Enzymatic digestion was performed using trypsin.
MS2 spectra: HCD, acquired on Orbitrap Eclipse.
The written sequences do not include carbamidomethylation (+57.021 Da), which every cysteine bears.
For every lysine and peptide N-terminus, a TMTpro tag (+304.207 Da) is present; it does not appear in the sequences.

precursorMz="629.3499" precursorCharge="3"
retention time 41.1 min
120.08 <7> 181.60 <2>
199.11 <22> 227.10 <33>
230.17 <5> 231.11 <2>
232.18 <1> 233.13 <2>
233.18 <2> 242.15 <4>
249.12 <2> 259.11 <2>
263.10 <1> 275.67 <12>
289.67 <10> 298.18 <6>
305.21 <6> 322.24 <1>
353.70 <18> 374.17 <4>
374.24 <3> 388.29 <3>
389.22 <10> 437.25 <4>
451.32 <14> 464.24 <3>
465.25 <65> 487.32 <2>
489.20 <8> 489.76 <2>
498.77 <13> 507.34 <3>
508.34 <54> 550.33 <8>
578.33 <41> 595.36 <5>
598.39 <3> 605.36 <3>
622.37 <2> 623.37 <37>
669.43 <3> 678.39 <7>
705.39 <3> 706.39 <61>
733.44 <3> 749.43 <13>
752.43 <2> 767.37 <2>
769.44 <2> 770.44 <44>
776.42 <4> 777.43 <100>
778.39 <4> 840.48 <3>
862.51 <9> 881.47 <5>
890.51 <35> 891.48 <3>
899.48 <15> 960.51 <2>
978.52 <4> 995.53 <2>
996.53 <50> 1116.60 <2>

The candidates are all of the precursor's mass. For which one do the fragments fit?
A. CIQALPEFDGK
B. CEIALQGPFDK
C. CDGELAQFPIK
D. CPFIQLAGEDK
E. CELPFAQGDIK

Answer A: CIQALPEFDGK.

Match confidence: 99%
Assignments: 451.32 = y1; 508.34 = y2; 623.37 = y3; 770.44 = y4; 899.48 = y5; 996.53 = y6; 498.77 = y6^2; 465.25 = b1; 578.33 = b2; 706.39 = b3; 777.43 = b4; 890.51 = b5; 1116.60 = b7; 605.36 = y3-H2O; 752.43 = y4-H2O; 881.47 = y5-H2O; 978.52 = y6-H2O; 489.76 = y6-H2O^2; 437.25 = a1; 550.33 = a2; 678.39 = a3; 749.43 = a4; 862.51 = a5; 199.11 = PE-CO internal; 227.10 = PE internal; 242.15 = IQ internal; 263.10 = FD internal; 374.17 = PEF internal; 489.20 = PEFD internal; 120.08 = imm F; 305.21 = cleaved tag